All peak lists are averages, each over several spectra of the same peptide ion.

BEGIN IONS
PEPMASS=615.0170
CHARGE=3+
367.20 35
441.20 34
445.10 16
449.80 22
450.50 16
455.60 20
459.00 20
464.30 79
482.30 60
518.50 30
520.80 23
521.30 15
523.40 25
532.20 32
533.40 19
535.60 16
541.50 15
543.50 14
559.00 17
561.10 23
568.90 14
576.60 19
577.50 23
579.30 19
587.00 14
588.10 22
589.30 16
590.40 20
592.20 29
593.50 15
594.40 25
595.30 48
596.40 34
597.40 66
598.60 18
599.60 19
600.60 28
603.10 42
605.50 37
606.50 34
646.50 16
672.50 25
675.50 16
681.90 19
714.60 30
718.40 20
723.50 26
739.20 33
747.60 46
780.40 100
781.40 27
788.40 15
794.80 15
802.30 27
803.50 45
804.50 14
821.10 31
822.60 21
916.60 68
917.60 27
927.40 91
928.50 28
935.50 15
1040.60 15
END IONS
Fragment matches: y(7) = 780.40 | y(8) = 927.40 | y(8)^2+ = 464.30 | b(8) = 916.60 | y(4) = 482.30 | y(5) = 595.30 | b(7) = 803.50 | y(3) = 367.20 | b(13)^2+ = 739.20 | b(9)^2+ = 532.20 | y(8) 13C = 928.50 | b(8) 13C = 917.60 | y(7) 13C = 781.40 | y(6) = 723.50 | b(12)-18^2+ or b(6)-18 = 672.50 | y(10)^2+ or y(15)^3+ = 577.50 | y(9)^2+ = 520.80 | b(10)^2+ = 561.10 | b(8)-18^2+ = 449.80 | b(8)^2+ = 459.00 | b(12)^2+ = 681.90 | y(9) = 1040.60 | b(7) 13C = 804.50
Suggested sequence: IKVFTTLIFGQLDYGK - 0.99
Mods: none; Formula: C89H139N19O23; Calculated mass: 1842.0291 Da; Residues the ladder does not order: I1-L7, Y14-K16

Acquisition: Sample origin: Schizosaccharomyces pombe. Fragmentation was carried out by CID. Fragment m/z values are accurate only to about 0.5.